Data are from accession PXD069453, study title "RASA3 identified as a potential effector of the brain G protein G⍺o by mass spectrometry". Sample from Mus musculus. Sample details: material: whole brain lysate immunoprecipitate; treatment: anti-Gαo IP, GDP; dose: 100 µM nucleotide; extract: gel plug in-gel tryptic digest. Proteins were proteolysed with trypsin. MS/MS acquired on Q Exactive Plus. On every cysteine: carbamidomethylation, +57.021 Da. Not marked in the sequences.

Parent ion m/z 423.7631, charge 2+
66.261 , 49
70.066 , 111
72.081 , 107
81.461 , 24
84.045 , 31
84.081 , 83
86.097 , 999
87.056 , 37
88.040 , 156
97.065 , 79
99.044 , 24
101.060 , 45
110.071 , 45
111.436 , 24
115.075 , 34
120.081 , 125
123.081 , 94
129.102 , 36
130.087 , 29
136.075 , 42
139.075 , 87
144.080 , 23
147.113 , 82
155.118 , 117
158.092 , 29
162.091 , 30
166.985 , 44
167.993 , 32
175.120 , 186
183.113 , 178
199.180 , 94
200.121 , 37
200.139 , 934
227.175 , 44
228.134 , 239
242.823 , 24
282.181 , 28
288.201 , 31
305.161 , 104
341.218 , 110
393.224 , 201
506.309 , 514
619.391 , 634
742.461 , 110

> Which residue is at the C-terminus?
R (arginine).

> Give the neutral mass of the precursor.
Evaluating 2 × (m/z − 1.00728) gives 845.512 Da.

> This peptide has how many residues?
7 residues long.

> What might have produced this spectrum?
* NLLLAFR (0.90)

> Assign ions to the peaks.
86.097	immonium L/I
87.056	a1
120.081	immonium F
158.092	y1-NH3
175.120	y1
199.180	int LL-CO
200.139	a2
227.175	int LL
228.134	b2
305.161	y2-NH3
341.218	b3
393.224	y3
506.309	y4
619.391	y5

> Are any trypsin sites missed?
No site was missed.

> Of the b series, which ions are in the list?
b2 and b3.